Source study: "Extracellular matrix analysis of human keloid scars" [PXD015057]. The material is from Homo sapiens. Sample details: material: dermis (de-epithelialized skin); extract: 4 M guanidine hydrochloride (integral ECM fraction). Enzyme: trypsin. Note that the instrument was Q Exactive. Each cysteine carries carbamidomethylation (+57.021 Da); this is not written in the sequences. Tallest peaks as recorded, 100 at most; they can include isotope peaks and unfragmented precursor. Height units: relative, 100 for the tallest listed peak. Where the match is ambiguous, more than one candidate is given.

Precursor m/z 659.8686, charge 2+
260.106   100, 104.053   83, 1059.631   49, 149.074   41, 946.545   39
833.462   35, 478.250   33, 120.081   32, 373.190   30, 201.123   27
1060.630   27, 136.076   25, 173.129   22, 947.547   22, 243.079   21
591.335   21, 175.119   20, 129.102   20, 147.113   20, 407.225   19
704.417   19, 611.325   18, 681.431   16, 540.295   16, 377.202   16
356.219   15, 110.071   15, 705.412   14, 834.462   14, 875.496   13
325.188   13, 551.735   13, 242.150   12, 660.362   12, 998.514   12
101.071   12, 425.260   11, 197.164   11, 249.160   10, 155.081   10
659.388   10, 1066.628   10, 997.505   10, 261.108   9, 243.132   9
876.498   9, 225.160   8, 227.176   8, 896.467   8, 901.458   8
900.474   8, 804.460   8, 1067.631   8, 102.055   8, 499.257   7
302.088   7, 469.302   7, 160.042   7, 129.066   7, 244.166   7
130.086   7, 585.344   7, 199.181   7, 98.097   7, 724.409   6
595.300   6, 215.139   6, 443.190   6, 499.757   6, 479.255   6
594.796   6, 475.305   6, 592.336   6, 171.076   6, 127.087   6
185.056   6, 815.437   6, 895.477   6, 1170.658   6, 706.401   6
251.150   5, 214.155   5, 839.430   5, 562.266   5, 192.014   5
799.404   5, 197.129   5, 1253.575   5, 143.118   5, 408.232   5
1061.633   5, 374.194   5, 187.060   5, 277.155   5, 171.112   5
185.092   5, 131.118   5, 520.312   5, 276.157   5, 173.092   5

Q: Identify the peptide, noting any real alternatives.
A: MQLLEIITTEK [near certain, 99%]

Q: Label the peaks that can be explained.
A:
* 101.071 = imm. Q
* 102.055 = imm. E
* 104.053 = imm. M
* 129.102 = y1-H2O
* 130.086 = y1-NH3
* 147.113 = y1
* 243.079 = b2-NH3
* 260.106 = b2
* 261.108 = b2 isotope
* 276.157 = y2
* 356.219 = internal-LLE
* 373.190 = b3
* 374.194 = b3 isotope
* 377.202 = y3
* 469.302 = internal-LLEI
* 478.250 = y4
* 479.255 = y4 isotope
* 585.344 = y10-H2O 2+
* 591.335 = y5
* 592.336 = y5 isotope
* 704.417 = y6
* 833.462 = y7
* 834.462 = y7 isotope
* 946.545 = y8
* 947.547 = y8 isotope
* 1059.631 = y9
* 1060.630 = y9 isotope
* 1061.633 = y9 2nd isotope
* 1170.658 = y10-NH3

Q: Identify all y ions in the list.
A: y1, y2, y3, y4, y5, y6, y7, y8 and y9.

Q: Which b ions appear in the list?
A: b2 and b3.